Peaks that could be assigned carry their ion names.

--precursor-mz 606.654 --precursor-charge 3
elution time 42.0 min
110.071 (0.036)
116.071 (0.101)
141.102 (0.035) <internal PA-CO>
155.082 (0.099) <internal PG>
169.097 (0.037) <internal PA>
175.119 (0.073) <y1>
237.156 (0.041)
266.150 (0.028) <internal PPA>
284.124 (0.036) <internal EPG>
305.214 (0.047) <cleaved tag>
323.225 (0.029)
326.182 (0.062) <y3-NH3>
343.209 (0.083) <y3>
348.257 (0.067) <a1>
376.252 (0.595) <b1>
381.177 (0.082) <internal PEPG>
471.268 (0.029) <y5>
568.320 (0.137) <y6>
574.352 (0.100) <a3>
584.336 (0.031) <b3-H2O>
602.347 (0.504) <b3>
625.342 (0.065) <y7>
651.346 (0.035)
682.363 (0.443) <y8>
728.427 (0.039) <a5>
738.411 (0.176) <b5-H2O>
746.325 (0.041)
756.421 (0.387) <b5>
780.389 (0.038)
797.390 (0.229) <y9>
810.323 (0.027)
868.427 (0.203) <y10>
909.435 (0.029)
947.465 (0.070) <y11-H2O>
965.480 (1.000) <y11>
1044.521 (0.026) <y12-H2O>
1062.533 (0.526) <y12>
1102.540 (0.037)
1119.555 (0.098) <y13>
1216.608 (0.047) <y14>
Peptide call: [TMTpro]-APEPGPPADGGPGAPAR - secure
Monoisotopic mass: 1816.9393 Da
Share of listed intensity explained: 93%
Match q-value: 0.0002
Species: Rattus norvegicus

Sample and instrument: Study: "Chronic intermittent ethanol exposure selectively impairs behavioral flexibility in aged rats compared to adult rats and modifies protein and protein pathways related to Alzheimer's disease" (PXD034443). The sample was prepared from Rattus norvegicus. Experimental condition: material: hippocampus; time: young adult (8 weeks old at start); tmt mix: ethanol gavage and water gavage rats; fraction: 10. The sample was digested using trypsin. The experiment used Q Exactive HF as its mass spectrometer.